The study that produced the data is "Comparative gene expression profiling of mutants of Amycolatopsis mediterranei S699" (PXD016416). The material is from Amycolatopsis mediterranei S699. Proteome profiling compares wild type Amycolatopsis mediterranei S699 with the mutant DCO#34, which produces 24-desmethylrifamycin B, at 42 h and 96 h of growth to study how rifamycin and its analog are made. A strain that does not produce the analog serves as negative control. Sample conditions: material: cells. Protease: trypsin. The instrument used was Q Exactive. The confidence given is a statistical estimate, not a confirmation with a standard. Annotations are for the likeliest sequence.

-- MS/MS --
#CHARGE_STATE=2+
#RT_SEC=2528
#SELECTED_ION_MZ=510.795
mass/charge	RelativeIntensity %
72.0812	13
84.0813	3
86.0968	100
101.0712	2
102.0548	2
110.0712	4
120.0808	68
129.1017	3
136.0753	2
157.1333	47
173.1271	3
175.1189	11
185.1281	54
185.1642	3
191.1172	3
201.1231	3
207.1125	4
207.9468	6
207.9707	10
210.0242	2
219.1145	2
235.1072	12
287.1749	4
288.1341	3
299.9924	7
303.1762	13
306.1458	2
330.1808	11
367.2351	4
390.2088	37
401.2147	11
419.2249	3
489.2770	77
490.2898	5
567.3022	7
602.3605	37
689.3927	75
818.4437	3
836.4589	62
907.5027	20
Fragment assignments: y1 (175.1189); y3 (303.1762); y4 (390.2088); y5 (489.2770); y6 (602.3605); y7 (689.3927); y8 (836.4589); y9 (907.5027); b2 (185.1281); b4 (419.2249); y8-H2O (818.4437); b4-H2O (401.2147); a2 (157.1333); int SI-CO (173.1271); int AF-CO (191.1172); int SI (201.1231); int FS-CO (207.1125); int AF (219.1145); int FS (235.1072); int AFS-H2O (288.1341); int AFS (306.1458); immonium V (72.0812); immonium L/I (86.0968); immonium F (120.0808)
Assignment: LAFSIVSGAR
How sure: high
Runners-up: -
Mods: none | Calculated monoisotopic mass: 1019.5764 Da | Matched intensity: 90% | Bonds covered: 8 of 9 | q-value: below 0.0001 | Organism: Amycolatopsis mediterranei | Neutral mass: 1019.575 Da | Order not shown by the fragments: G8-A9